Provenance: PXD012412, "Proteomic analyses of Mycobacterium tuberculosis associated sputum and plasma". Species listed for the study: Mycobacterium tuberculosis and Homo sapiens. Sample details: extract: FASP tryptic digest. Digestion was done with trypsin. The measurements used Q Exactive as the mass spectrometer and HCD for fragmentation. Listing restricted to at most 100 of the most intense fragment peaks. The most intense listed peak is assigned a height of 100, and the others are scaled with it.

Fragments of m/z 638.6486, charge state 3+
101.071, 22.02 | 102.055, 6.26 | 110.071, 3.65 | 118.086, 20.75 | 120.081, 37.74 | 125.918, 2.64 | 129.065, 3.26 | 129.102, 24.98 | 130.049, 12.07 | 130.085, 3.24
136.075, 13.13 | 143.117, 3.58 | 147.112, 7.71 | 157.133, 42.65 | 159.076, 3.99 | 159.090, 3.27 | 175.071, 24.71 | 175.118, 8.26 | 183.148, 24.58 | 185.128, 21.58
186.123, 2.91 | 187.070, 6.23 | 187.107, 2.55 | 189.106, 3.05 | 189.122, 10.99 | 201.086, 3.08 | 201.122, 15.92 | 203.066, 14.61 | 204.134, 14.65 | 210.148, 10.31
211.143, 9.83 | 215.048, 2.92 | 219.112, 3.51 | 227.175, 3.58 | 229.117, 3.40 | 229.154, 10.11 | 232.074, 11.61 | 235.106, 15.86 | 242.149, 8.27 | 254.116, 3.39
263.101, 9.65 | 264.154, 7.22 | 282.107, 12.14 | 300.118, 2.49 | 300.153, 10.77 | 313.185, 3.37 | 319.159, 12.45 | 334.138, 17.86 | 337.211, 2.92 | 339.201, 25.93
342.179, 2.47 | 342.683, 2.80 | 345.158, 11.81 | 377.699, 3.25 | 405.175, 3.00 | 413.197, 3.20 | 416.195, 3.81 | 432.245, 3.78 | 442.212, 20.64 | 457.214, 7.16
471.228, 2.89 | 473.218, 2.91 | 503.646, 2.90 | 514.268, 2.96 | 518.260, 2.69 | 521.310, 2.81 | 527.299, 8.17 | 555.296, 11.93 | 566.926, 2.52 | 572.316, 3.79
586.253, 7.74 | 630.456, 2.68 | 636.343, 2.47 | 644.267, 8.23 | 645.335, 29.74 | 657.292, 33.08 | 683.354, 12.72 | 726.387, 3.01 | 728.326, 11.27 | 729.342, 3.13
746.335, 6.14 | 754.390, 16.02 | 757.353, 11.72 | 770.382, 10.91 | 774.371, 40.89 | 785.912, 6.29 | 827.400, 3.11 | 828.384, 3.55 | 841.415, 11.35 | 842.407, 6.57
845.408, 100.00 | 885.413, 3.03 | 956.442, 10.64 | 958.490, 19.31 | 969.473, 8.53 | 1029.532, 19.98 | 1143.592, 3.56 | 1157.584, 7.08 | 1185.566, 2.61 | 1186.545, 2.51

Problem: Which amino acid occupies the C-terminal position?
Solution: Valine, written V.

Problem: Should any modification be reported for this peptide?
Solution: No.

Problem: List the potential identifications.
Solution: DSPIQCIQAIAENRADAV, very strong, 99%

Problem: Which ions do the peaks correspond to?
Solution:
101.071 imm Q
102.055 imm E
118.086 y1
175.071 a2
189.122 y2
203.066 b2
282.107 b3-H2O
300.118 b3
313.185 internal IQA
339.201 internal PIQ
345.158 internal IQC
413.197 b4
416.195 internal CIQA
442.212 internal PIQC
457.214 internal NRAD
471.228 internal AENR
473.218 internal QCIQ
514.268 y5-NH3
555.296 internal PIQCI
644.267 b6
645.335 y6
683.354 internal PIQCIQ
757.353 b7
770.382 b14²⁺
774.371 y7
827.400 y8-H2O
828.384 y8-NH3
845.408 y8
885.413 b8
956.442 b9
958.490 y9
1029.532 y10
1157.584 y11

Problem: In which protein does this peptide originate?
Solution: Lactotransferrin (LTF, P02788, Homo sapiens), residues 59 to 76.